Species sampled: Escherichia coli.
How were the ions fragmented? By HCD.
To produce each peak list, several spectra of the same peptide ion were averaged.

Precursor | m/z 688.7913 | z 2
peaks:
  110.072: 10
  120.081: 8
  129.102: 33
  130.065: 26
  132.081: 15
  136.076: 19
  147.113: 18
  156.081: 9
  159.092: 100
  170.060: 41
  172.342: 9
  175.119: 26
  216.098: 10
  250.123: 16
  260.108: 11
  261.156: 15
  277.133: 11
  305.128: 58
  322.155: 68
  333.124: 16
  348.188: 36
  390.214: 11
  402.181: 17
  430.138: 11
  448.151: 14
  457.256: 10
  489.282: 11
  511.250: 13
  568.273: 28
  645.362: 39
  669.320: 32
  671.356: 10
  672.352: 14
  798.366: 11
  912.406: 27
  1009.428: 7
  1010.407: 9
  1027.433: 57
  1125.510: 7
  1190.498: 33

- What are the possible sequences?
  WYDNETGYSNK [firm, 99%]

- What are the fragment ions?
  159.092: imm(W)
322.155: a2
1027.433: y9
348.188: y3
129.102: y1-H2O
1190.498: y10
669.320: y6
568.273: y5
912.406: y8
136.076: imm(Y)
147.113: y1
261.156: y2
511.250: y4
798.366: y7
1010.407: y9-NH3
1009.428: y9-H2O